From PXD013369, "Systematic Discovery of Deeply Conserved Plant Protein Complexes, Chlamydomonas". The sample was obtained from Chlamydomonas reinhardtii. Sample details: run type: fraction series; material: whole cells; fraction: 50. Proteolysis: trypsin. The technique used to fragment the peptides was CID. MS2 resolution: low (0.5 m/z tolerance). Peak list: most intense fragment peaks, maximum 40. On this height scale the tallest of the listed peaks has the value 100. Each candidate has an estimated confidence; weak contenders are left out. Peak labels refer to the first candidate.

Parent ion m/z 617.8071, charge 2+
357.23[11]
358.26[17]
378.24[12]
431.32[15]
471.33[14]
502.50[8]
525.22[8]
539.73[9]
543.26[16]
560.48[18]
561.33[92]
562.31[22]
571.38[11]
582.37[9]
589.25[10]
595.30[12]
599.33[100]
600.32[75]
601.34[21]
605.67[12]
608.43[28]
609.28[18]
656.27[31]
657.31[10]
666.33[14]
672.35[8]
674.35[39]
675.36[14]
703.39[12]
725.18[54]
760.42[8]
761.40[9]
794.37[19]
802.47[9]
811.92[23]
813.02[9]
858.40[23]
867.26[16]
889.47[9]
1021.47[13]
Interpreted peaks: 561.33 y5 | 802.47 y7 +QL | 889.47 y8 +S | 543.26 b5-18 | 656.27 b6-18 | 674.35 y6 or b6 | 562.31 y5 iso1
Interpretation: ESESQLPFAAR
Assignment confidence: 90%
Formula: C53H83N15O19 | Theoretical neutral mass: 1233.5990 Da | Mass error: +0.6 ppm | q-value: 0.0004 | Protein: EF-hand domain-containing protein (CHLRE_17g718900v5, A0A2K3CQ62) | Stretches of unproven order: E1-E3, Q5-L6, P7-R11